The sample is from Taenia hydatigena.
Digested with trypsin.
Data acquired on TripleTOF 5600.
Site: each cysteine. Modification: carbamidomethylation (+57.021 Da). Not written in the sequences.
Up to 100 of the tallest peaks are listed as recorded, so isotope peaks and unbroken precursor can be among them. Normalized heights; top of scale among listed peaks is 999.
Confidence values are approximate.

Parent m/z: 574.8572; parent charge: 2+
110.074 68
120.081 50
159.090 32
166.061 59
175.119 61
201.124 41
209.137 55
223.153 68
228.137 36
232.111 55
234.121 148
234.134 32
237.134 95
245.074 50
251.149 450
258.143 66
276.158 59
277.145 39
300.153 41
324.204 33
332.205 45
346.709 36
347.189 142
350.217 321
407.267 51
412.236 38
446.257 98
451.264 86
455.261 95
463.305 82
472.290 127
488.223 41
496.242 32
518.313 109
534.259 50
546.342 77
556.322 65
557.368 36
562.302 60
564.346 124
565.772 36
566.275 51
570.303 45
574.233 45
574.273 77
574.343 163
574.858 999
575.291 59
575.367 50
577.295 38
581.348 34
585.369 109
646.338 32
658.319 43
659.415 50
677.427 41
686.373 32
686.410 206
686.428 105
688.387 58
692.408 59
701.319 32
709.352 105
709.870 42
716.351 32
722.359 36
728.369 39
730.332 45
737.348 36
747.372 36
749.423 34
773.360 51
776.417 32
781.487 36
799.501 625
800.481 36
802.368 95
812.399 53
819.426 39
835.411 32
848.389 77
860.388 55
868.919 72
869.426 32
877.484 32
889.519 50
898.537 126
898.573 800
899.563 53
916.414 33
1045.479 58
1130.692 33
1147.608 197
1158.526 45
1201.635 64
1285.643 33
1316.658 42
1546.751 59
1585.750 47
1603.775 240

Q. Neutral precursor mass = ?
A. The m/z less the proton mass (1.00728), all multiplied by 2, is 1147.700 Da.

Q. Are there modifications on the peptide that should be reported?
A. Negative.

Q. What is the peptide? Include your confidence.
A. LHVLTIPSLR
Assignment confidence: 99%

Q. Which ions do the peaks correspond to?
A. y1+ 175.119, y4+ 472.290, y5+ 585.369, y6+ 686.428, y7+ 799.501, y8+ 898.573, y9++ 518.313, b2+ 251.149, b3+ 350.217, b4+ 463.305, b5+ 564.346, b6+ 677.427, y4-NH3+ 455.261, y7-H2O+ 781.487, b3-H2O+ 332.205, b5-H2O+ 546.342, b6-H2O+ 659.415, a2+ 223.153, p++ 574.858, int(SL) 201.124, int(HV-CO) 209.137, int(HV) 237.134, imm H 110.074
Apparently also in the isolation window: LVHTLQGETDRLEDELVAEK, 4+, precursor 574.55. Ions: y3+ 347.189, y4+ 446.257, b4+ 451.264, y6+ 688.387, b6+ 692.408, b7+ 749.423, y10+ 1201.635, y11+ 1316.658, y13+ 1546.751, y14+ 1603.775